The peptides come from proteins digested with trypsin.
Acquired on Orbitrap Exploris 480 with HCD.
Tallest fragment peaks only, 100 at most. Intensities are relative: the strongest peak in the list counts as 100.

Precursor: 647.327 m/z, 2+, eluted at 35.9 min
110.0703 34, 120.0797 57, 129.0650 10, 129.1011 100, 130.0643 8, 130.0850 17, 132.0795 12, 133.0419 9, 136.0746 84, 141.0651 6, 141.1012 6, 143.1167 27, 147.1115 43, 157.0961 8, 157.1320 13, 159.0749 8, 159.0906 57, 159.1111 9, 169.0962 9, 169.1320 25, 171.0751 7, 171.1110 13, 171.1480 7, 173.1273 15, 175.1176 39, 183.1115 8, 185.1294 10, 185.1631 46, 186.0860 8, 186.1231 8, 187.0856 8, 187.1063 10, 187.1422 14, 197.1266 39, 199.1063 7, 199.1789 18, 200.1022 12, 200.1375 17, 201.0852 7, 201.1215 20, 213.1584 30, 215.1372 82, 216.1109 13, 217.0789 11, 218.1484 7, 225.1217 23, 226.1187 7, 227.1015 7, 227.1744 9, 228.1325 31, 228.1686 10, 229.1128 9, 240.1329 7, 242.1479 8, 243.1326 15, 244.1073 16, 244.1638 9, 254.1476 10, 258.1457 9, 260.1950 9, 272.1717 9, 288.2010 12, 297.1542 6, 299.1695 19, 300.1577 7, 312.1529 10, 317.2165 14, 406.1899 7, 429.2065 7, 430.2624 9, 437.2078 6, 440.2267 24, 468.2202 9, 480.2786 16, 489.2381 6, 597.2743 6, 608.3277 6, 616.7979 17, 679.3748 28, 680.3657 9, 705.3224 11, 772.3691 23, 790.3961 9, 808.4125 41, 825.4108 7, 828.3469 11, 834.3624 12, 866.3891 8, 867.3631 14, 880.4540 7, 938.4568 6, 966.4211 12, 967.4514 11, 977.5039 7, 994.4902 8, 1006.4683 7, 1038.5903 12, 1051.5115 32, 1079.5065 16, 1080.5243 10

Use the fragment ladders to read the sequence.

The precursor, m/z 647.327 with charge state 2+, has neutral mass 1292.639 Da.

y ladder from the C-terminus, baseline water + proton = 19.018:
y1 147.1115: +128.0937 = K
y2 260.1950: +113.0835 = L/I
y3 317.2165: +57.0215 = G
y4 480.2786: +163.0621 = Y
y5 608.3277: +128.0491 = Q
y6 679.3748: +71.0471 = A
y7 808.4125: +129.0377 = E
y8 994.4902: +186.0777 = W
y9 1051.5115: +57.0213 = G
Last y ion to MH+: 242.14 = possibly E + L/I, or K + N (order not shown)

b ladder as read from the N-terminus, with a proton (1.007) as the base:
b2 243.1326: +242.1253 = possibly E + L/I, or K + N (order not shown)
b3 300.1577: +57.0251 = G

Result: (242.1253 Da)GWEAQYGLK, incomplete where a mass is shown. L stands for leucine or isoleucine, which have the same mass.

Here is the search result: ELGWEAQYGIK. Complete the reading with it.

EL accounts for the 242.1253 gap (calc. 242.127).
Calculated mass 1292.640 Da; observed 1292.639 Da.

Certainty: almost certain
Peak identities:
147.1115 → y1 +K
260.1950 → y2 +I
317.2165 → y3 +G
480.2786 → y4 +Y
608.3277 → y5 +Q
679.3748 → y6 +A
808.4125 → y7 +E
994.4902 → y8 +W
1051.5115 → y9 +G
243.1326 → b2 +EL
300.1577 → b3 +G
129.1011 → y1-H2O
130.0850 → y1-NH3
790.3961 → y7-H2O
489.2381 → y8-NH3^2
225.1217 → b2-H2O
468.2202 → b4-H2O
215.1372 → a2
136.0746 → Imm-Y
159.0906 → Imm-W